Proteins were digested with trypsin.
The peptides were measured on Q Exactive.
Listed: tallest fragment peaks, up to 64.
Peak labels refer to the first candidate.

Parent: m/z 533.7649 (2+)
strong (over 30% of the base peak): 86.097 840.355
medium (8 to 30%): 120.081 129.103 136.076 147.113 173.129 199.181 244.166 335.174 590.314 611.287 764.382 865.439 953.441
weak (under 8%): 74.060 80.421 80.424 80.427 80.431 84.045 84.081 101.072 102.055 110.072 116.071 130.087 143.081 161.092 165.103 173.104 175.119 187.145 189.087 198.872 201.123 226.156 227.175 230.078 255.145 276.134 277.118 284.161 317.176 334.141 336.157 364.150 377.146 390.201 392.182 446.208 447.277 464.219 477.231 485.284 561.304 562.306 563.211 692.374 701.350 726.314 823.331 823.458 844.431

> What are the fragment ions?
147.113 y1; 335.174 y3; 464.219 y4; 611.287 y5; 726.314 y6; 840.355 y7; 953.441 y8; 227.175 b2; 129.103 y1-H2O; 130.087 y1-NH3; 446.208 y4-H2O; 823.331 y7-NH3; 199.181 a2; 230.078 internal ND; 277.118 internal FE; 334.141 internal FEG; 377.146 internal NDF; 84.045 E-H2O immonium; 84.081 K-NH3 immonium; 86.097 L/I immonium; 102.055 E immonium; 120.081 F immonium

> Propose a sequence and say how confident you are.
ILNDFEGMK
Assignment confidence: high, 99%